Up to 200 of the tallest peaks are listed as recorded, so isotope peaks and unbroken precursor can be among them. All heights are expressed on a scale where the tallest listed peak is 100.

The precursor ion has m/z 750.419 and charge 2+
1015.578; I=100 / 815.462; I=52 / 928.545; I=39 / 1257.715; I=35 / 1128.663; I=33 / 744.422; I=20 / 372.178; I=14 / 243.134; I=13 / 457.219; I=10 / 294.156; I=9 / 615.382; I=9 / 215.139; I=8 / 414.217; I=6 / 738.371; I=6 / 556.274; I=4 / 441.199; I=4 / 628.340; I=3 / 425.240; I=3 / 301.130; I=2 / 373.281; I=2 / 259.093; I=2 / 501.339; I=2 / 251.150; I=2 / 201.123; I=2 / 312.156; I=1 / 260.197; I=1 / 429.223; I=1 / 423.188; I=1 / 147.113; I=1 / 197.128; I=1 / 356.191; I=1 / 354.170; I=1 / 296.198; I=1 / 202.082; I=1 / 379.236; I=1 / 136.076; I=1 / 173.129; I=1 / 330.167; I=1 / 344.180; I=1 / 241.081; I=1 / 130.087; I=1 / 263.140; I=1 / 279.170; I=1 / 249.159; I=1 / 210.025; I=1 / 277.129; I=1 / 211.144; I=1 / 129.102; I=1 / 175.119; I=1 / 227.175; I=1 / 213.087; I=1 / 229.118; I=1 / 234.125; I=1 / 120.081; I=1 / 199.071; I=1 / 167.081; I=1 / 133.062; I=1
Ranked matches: {"LEELSLAENQLLK": "99%"}
Modifications: none; Molecular formula: C66H114N16O23; Calculated mass: 1498.8243 Da; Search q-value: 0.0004; Source protein: Mimecan (OGN, P20774); Measured neutral mass: 1498.823 Da
Identified fragments:
m/z 129.102: y1-H2O
m/z 130.087: y1-NH3
m/z 147.113: y1
m/z 173.129: int LS-CO
m/z 201.123: int LS
m/z 215.139: a2
m/z 227.175: int LL
m/z 241.081: int EE-H2O
m/z 243.134: b2
m/z 259.093: int EE
m/z 260.197: y2
m/z 312.156: int ELS-H2O
m/z 330.167: int ELS
m/z 344.180: a3
m/z 354.170: b3-H2O
m/z 356.191: int NQL
m/z 372.178: b3
m/z 373.281: y3
m/z 501.339: y4
m/z 615.382: y5
m/z 744.422: y6
m/z 815.462: y7
m/z 928.545: y8
m/z 1015.578: y9
m/z 1128.663: y10
m/z 1257.715: y11

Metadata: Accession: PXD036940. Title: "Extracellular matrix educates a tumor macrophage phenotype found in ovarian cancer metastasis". Biological source: Homo sapiens. Sample conditions: clinical group: ovarian cancer metastasis; extract: ECM enrichment, urea solubilization, trypsin digest. Enzyme: trypsin. These spectra were measured on Q Exactive.